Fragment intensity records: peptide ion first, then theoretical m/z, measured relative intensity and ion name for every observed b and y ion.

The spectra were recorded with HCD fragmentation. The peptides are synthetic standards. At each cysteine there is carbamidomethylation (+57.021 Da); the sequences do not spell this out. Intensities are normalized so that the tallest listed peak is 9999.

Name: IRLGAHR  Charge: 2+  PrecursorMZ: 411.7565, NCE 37
Masse 175.12, Int. 9999 y1
Masse 270.19, Int. 1400 b2
Masse 312.18, Int. 500 y2
Masse 324.70, Int. 600 b6^2
Masse 355.21, Int. 1000 y6^2
Masse 383.21, Int. 500 y3
Masse 383.28, Int. 100 b3
Masse 440.24, Int. 3100 y4
Masse 440.30, Int. 500 b4
Masse 511.34, Int. 4299 b5
Masse 553.32, Int. 6498 y5
Masse 648.39, Int. 3000 b6

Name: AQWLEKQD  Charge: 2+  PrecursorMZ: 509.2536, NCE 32
Masse 134.04, Int. 600 y1
Masse 200.10, Int. 9999 b2
Masse 262.10, Int. 2099 y2
Masse 386.18, Int. 1700 b3
Masse 390.20, Int. 5400 y3
Masse 519.24, Int. 4199 y4
Masse 632.33, Int. 3501 y5
Masse 818.40, Int. 7402 y6

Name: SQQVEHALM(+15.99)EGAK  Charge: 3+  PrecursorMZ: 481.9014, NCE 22
Masse 147.11, Int. 100 y1
Masse 216.10, Int. 2500 b2
Masse 344.16, Int. 300 b3
Masse 355.17, Int. 200 b6^2
Masse 436.72, Int. 400 y8^2
Masse 443.22, Int. 100 b4
Masse 447.23, Int. 300 b8^2
Masse 501.24, Int. 600 y9^2
Masse 550.77, Int. 2099 y10^2
Masse 614.80, Int. 9999 y11^2
Masse 664.33, Int. 200 y6
Masse 678.83, Int. 300 y12^2
Masse 735.37, Int. 300 y7

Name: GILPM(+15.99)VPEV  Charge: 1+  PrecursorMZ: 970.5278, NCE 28
Masse 284.20, Int. 300 b3
Masse 381.25, Int. 200 b4
Masse 443.25, Int. 1600 y4
Masse 528.29, Int. 700 b5
Masse 590.29, Int. 100 y5
Masse 627.35, Int. 6201 b6
Masse 687.34, Int. 9999 y6
Masse 724.41, Int. 200 b7
Masse 800.42, Int. 1300 y7
Masse 853.45, Int. 300 b8

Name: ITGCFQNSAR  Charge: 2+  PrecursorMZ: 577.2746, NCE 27
Masse 175.12, Int. 400 y1
Masse 215.14, Int. 3401 b2
Masse 246.16, Int. 300 y2
Masse 333.19, Int. 600 y3
Masse 361.68, Int. 100 y6^2
Masse 432.19, Int. 500 b4
Masse 441.70, Int. 1100 y7^2
Masse 447.23, Int. 1500 y4
Masse 470.21, Int. 1200 y8^2
Masse 520.73, Int. 4199 y9^2
Masse 575.29, Int. 1999 y5
Masse 579.26, Int. 200 b5
Masse 707.32, Int. 200 b6
Masse 722.36, Int. 3701 y6
Masse 882.39, Int. 1200 y7
Masse 939.41, Int. 9999 y8
Masse 1040.46, Int. 3100 y9

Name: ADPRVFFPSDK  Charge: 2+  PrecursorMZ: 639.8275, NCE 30
Masse 147.11, Int. 300 y1
Masse 262.14, Int. 200 y2
Masse 446.22, Int. 500 y4
Masse 546.80, Int. 9999 y9^2
Masse 833.43, Int. 200 b7

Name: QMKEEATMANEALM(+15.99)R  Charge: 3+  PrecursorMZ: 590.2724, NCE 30
Masse 175.12, Int. 2099 y1
Masse 260.11, Int. 300 b2
Masse 322.15, Int. 1999 y2
Masse 359.17, Int. 200 b6^2
Masse 375.18, Int. 300 y6^2
Masse 409.69, Int. 1000 b7^2
Masse 410.70, Int. 300 y7^2
Masse 435.24, Int. 4599 y3
Masse 475.21, Int. 300 b8^2
Masse 476.22, Int. 300 y8^2
Masse 506.28, Int. 7997 y4
Masse 510.73, Int. 800 b9^2
Masse 567.75, Int. 300 b10^2
Masse 632.27, Int. 300 b11^2
Masse 635.32, Int. 4599 y5
Masse 646.29, Int. 800 b5
Masse 717.32, Int. 1500 b6
Masse 749.36, Int. 9999 y6
Masse 755.36, Int. 400 y13^2
Masse 818.37, Int. 3100 b7
Masse 820.40, Int. 6401 y7
Masse 949.41, Int. 1100 b8
Masse 951.44, Int. 1400 y8
Masse 1020.45, Int. 700 b9